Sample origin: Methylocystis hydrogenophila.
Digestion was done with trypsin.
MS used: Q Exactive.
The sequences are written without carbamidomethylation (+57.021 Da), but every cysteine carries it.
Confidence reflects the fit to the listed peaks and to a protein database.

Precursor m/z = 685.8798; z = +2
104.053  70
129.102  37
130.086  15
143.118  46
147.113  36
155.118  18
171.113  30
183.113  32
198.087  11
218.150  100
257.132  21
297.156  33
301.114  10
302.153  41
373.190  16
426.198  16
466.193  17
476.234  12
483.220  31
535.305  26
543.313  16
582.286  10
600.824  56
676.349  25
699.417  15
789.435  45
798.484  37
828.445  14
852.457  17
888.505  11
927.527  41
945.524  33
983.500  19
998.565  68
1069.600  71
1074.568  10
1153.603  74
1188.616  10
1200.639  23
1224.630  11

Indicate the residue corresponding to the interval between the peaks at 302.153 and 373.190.
Observed 71.037, residue mass 71.037, matched to alanine (A).

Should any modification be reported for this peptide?
None to report.

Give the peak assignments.
147.11 y1 +K
218.15 y2 +A
543.31 y5 +PLD
699.42 y6 +R
798.48 y7 +V
927.53 y8 +E
998.57 y9 +A
1069.60 y10 +A
535.31 y10(2+)
1200.64 y11 +M
600.82 y11(2+)
171.11 b2 +GL
302.15 b3 +M
373.19 b4 +A
828.45 b8
1153.60 b11 +PLD
129.10 y1-18
130.09 y1-17
143.12 a2
104.05 immonium M

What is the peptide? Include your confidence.
GLMAAEVRPLDAK, strong, 90%

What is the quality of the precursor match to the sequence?
The computed m/z is 685.8767; the error is therefore +4.6 ppm.

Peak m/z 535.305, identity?
m/z 535.305, ion y10(2+), the last 10 residues (AAEVRPLDAK), charge 2+.

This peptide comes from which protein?
Cold-shock protein (F7D13_00820, A0ABX6EGW2, Methylocystis rosea), residues 186 to 198; the same sequence is also encoded elsewhere (other genes: 1).

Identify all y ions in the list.
y1, y2, y5, y6, y7, y8, y9, y10 and y11.